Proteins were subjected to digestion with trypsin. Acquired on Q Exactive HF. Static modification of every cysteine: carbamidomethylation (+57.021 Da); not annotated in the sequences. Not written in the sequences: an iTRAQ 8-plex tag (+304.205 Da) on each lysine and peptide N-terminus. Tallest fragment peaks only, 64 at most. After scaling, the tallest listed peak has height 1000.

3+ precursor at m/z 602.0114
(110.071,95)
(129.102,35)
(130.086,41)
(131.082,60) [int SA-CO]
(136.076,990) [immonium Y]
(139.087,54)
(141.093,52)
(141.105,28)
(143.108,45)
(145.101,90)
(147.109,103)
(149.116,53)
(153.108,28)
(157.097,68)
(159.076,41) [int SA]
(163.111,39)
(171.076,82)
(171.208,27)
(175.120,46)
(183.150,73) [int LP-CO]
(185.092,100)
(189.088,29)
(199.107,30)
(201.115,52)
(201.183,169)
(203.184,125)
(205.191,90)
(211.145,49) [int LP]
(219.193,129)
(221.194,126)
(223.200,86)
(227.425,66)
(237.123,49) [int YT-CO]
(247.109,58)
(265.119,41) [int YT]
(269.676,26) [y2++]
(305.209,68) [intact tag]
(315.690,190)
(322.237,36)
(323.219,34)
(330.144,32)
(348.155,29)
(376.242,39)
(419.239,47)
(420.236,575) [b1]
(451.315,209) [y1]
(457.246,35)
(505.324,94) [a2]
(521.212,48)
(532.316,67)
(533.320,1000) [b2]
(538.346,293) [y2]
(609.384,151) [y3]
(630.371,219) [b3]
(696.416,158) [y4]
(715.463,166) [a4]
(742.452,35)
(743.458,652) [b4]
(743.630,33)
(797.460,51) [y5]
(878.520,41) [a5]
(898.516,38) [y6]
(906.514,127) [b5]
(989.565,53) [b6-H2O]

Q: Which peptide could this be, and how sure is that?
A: DLPIYTTSASK, 99%